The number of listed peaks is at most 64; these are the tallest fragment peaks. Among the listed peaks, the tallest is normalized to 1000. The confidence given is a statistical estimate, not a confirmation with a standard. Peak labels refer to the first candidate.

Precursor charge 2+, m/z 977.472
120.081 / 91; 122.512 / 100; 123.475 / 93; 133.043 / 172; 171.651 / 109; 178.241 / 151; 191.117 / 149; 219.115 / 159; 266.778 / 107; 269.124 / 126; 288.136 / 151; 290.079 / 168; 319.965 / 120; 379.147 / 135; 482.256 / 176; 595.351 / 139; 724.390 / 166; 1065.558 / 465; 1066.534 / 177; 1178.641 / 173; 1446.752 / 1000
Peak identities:
  482.26 y4
  595.35 y5
  1065.56 y10
  1178.64 y11
  1446.75 y14
  219.12 b2
  379.15 b3
  191.12 a2
  269.12 int(PGN)
  290.08 int(C[Carbamidomethyl]E)
  120.08 Imm-F
  133.04 Imm-C(cam)
Ranked matches:
#1 AFC[Carbamidomethyl]EPGNIAENGVLSFTK: fairly confident, 90%
Modified residues: carbamidomethylation on C3
Formula: C86H132N22O28S
Monoisotopic mass: 1952.9302 Da
Backbone bonds with an ion: 7 of 17
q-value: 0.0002
Order not fixed by the main ion series: A1-F2, P5-N7, A9-V13, S15-K18

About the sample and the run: The study covers Spodoptera frugiperda and Trichoplusia ni. Conditions of this sample: strain: High Five; material: cells; extract: tryptic peptides, high pH reversed-phase prefractionated; method: MaxQuant Andromeda peak list, HCD FTMS. The protease used was trypsin. Charge deconvolution was applied to those fragments whose charge was readable.